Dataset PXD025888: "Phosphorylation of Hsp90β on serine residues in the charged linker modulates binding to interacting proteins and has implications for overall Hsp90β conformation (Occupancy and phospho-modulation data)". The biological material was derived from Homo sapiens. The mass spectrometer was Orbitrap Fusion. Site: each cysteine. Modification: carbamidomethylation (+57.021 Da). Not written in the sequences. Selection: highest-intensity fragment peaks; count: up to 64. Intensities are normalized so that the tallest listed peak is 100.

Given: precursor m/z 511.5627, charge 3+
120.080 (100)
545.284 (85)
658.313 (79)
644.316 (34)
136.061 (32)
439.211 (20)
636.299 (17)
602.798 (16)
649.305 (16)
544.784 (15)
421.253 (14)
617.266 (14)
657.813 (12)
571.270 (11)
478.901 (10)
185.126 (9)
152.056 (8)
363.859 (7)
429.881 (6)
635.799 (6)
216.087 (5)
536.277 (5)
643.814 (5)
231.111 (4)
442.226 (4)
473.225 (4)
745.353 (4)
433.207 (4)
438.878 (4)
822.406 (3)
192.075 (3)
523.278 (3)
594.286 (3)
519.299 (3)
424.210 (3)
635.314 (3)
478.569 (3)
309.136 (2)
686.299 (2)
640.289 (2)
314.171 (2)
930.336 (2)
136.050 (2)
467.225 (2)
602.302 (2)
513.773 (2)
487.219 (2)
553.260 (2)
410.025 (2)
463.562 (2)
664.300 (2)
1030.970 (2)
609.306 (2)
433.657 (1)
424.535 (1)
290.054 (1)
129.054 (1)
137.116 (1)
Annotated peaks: y1 = 185.126 | y2 = 314.171 | y3 = 442.226 | y4 = 571.270 | y5 = 686.299 | y6 = 822.406 | y8^2 = 545.284 | y8^3 = 363.859 | y9^2 = 602.798 | y3-H2O = 424.210 | y4-H2O = 553.260 | y8-H2O^2 = 536.277 | y9-NH3^2 = 594.286 | y10-H3PO4^2 = 644.316 | b2-H3PO4 = 231.111 | parent-H3PO4^3 = 478.901 | int DTR[+10.0083]K[+8.0142] = 519.299 | immonium F = 120.080
First choice: FT[+79.9663]DTR[+10.0083]K[+8.0142]DEQER[+10.0083] [near certain, 99%]
PTMs: phosphorylation on T2, a heavy SILAC label on R5, a heavy SILAC label on K6 and a heavy SILAC label on R11 | Calculated mass: 1531.6662 Da | Precursor mass error: +0.0 ppm | Share of listed intensity explained: 50% | From protein: Elongation factor 2 (EEF2, P13639) | Precursor neutral mass: 1531.666 Da | Residues the ladder does not order: F1-T2, T4-R5